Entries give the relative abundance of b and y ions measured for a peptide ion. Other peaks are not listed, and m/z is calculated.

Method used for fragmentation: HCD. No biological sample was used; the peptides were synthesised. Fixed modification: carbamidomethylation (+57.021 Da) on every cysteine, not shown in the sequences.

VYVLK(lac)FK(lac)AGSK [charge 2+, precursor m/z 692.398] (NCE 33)
<pre>
> 147.113  9 (y1)
> 234.145  6 (y2)
> 263.139  100 (b2)
> 291.166  13 (y3)
> 362.203  49 (y4)
> 362.207  49 (b3)
> 455.256  5 (y7++)
> 511.798  8 (y8++)
> 511.800  8 (b7++)
> 562.320  28 (y5)
> 619.345  4 (b10++)
> 675.408  2 (b5)
> 709.388  65 (y6)
> 909.504  60 (y7)
> 1022.588  63 (y8)
> 1022.592  63 (b7)
> 1121.656  48 (y9)
> 1284.720  7 (y10)
</pre>

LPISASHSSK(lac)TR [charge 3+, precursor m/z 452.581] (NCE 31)
<pre>
> 175.119  9 (y1)
> 211.144  27 (b2)
> 238.645  1 (y3++)
> 276.167  4 (y2)
> 282.161  1 (y4++)
> 324.228  1 (b3)
> 325.677  2 (y5++)
> 353.698  1 (b7++)
> 394.206  12 (y6++)
> 397.214  1 (b8++)
> 437.723  18 (y7++)
> 440.730  1 (b9++)
> 473.241  11 (y8++)
> 476.283  4 (y3)
> 482.297  1 (b5)
> 516.757  100 (y9++)
> 563.315  15 (y4)
> 573.299  56 (y10++)
> 591.312  1 (b11++)
> 621.826  39 (y11++)
> 650.347  33 (y5)
> 706.388  1 (b7)
> 787.406  10 (y6)
> 874.438  8 (y7)
> 945.475  4 (y8)
> 1032.507  11 (y9)
> 1145.591  1 (y10)
</pre>

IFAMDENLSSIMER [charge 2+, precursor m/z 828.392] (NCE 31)
<pre>
> 175.119  23 (y1)
> 261.160  100 (b2)
> 304.162  5 (y2)
> 332.197  51 (b3)
> 435.202  23 (y3)
> 463.237  3 (b4)
> 548.286  12 (y4)
> 578.264  2 (b5)
> 635.318  28 (y5)
> 662.797  1 (y11++)
> 698.316  1 (y12++)
> 707.307  2 (b6)
> 722.350  55 (y6)
> 821.350  3 (b7)
> 835.434  10 (y7)
> 949.477  32 (y8)
> 1078.520  28 (y9)
> 1193.547  70 (y10)
> 1324.587  36 (y11)
> 1395.624  68 (y12)
> 1542.693  5 (y13)
</pre>

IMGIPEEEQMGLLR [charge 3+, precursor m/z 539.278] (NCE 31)
<pre>
> 175.119  59 (y1)
> 245.132  33 (b2)
> 288.203  22 (y2)
> 295.178  1 (y5++)
> 302.153  59 (b3)
> 359.207  8 (y6++)
> 401.287  5 (y3)
> 415.237  31 (b4)
> 458.309  100 (y4)
> 512.290  12 (b5)
> 589.349  77 (y5)
> 601.298  52 (y10++)
> 641.333  12 (b6)
> 657.840  4 (y11++)
> 717.408  40 (y6)
> 770.375  5 (b7)
> 846.450  15 (y7)
> 899.418  3 (b8)
> 975.493  14 (y8)
> 1027.476  1 (b9)
> 1104.535  10 (y9)
> 1201.588  5 (y10)
</pre>

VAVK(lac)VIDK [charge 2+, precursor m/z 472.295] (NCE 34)
<pre>
> 147.113  32 (y1)
> 262.140  37 (y2)
> 270.181  10 (b3)
> 375.224  53 (y3)
> 474.292  44 (y4)
> 674.408  100 (y5)
</pre>